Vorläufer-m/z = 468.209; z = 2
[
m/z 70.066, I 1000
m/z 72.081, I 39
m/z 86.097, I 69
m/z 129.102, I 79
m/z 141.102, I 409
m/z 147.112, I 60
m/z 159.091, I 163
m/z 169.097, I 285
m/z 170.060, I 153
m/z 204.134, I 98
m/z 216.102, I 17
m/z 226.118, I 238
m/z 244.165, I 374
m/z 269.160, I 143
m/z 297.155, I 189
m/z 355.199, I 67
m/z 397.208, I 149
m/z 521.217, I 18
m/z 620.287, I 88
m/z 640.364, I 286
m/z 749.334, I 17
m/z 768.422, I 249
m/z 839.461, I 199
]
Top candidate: WEVSDDGK
Estimated confidence: 0.90
Close rivals: none
Chemical formula: C40H58N10O16; Calculated mass: 934.4032 Da; Matched intensity: 13%; Backbone bonds with an ion: 5 of 7; From protein: Dipeptide ABC transporter-periplasmic binding protein (dppA-III, Q88PG5); Position in protein: 79-86; Protein's organism: Pseudomonas putida; Measured neutral mass: 934.403 Da; Stretches of unproven order: S4-D6
What each peak is: 72.081 -> imm V; 129.102 -> y1-H2O; 147.112 -> y1; 159.091 -> imm W; 204.134 -> y2; 521.217 -> y5; 620.287 -> y6; 749.334 -> y7

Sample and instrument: Sample species: Pseudomonas putida KT2440. The sample: strain: PaW85 (KT2440 isogenic); material: whole cells; genotype: rluA deletion; medium: M9 glucose + casamino acids; time: mid-log phase. Digestion protease: trypsin. The mass spectrometer used for acquisition was LTQ Orbitrap XL.